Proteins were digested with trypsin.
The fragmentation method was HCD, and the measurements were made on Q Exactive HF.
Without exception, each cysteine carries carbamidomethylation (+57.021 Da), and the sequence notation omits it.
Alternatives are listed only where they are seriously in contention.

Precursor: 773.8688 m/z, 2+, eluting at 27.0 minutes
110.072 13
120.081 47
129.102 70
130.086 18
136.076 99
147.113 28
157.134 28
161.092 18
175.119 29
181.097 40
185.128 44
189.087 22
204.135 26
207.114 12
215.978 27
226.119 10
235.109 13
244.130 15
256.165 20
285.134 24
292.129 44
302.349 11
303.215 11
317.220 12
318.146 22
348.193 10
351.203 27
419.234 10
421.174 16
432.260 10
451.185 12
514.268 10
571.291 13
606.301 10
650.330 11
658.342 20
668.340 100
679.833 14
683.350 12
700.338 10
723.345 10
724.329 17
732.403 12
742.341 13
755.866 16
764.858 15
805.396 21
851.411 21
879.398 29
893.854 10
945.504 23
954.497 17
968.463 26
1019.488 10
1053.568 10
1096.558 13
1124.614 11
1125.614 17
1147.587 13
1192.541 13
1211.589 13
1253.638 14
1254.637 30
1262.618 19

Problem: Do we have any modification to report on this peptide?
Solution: Negative.

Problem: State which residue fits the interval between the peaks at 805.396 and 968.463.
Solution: Gap of 163.067 observed, consistent with residue mass 163.063 for tyrosine (Y).

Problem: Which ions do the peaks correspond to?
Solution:
147.113  y1 +K
204.135  y2 +G
351.203  y3 +F
514.268  y4 +Y
571.291  y5 +G
668.340  y6 +P
805.396  y7 +H
968.463  y8 +Y
1096.558  y9 +K
1211.589  y10 +D
606.301  y10(2+)
679.833  y11(2+) +F
723.345  y12(2+) +S
189.087  b2 +TS
451.185  b4 +FD
742.341  b6 +KY
879.398  b7 +H
129.102  y1-18
130.086  y1-17
318.146  b3-18
724.329  b6-18
161.092  a2
851.411  a7
764.858  precursor-18(2+)
207.114  int(SF-28)
235.109  int(SF)
244.130  int(DK)
110.072  imm. H
120.081  imm. F
136.076  imm. Y

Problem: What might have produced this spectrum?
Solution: TSFDKYHPGYFGK (confident, 99%)

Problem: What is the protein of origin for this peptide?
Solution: LSU ribosomal protein L15P/L27a (QR46_3762, A0A132NQG2), residues 43 to 55.